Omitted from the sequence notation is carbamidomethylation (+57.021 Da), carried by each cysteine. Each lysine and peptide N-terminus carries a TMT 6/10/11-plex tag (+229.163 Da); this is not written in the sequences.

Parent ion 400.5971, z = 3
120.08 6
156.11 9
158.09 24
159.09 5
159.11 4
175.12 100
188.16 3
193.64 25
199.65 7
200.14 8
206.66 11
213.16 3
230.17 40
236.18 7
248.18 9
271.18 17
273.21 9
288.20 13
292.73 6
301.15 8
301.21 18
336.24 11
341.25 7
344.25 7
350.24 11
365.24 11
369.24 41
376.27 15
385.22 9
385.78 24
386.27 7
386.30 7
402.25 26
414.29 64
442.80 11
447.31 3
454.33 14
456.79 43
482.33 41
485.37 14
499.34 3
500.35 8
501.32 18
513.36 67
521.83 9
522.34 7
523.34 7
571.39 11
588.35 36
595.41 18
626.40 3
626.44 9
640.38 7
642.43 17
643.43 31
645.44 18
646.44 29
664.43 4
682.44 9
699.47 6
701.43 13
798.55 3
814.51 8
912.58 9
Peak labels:
* 175.12 = y1
* 288.20 = y2
* 402.25 = y3
* 501.32 = y4
* 588.35 = y5
* 701.43 = y6
* 814.51 = y7
* 386.27 = b1
* 193.64 = b1(2+)
* 699.47 = b4
* 350.24 = b4(2+)
* 798.55 = b5
* 912.58 = b6
* 456.79 = b6(2+)
* 158.09 = y1-17
* 271.18 = y2-17
* 385.22 = y3-17
* 482.33 = b2-17
* 595.41 = b3-17
* 682.44 = b4-17
* 301.15 = int(SVN)
* 230.17 = whole tag
Peptide: RLLSVNIR
Assignment confidence: confident, 99%
Lower-ranked matches: none
Molecular formula: C50[13C]4H99N16[15N]O13; Monoisotopic mass: 1198.7713 Da; Mass error: -1.5 ppm; Share of listed intensity explained: 46%; From protein: Bifunctional glutamate/proline--tRNA ligase (EPRS1, P07814); Organism: Homo sapiens; Observed mass: 1198.769 Da

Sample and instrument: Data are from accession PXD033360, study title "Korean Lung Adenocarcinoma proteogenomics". The sample originates from Homo sapiens. Sample conditions: material: lung tissue; clinical group: never-smoker lung adenocarcinoma without EGFR or ALK alteration; extract: tryptic peptides, high-pH reversed-phase fraction, global proteome; fraction: 19. Digested with trypsin. Recorded with HCD fragmentation (instrument: Q Exactive).